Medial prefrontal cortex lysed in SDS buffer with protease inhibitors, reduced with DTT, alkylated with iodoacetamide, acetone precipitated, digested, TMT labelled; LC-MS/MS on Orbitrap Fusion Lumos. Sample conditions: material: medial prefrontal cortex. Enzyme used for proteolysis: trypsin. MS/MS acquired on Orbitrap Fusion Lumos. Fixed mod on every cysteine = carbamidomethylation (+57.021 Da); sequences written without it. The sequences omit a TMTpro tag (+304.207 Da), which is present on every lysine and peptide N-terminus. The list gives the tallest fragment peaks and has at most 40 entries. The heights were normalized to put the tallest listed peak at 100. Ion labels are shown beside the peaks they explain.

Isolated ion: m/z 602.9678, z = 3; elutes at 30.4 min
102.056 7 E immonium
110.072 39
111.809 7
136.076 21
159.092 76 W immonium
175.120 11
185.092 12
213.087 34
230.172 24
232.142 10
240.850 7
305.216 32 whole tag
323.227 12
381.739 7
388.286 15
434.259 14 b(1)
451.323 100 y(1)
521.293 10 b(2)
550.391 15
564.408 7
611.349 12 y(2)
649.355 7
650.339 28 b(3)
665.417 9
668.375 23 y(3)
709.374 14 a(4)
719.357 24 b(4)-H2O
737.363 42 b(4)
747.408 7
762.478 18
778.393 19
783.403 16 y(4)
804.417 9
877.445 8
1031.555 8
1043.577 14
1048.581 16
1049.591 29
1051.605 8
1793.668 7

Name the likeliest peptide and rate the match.
1. ESESWTDGCK (almost certain, 99%)

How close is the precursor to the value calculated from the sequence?
The deviation from the calculated m/z of 602.9656 is +3.6 ppm.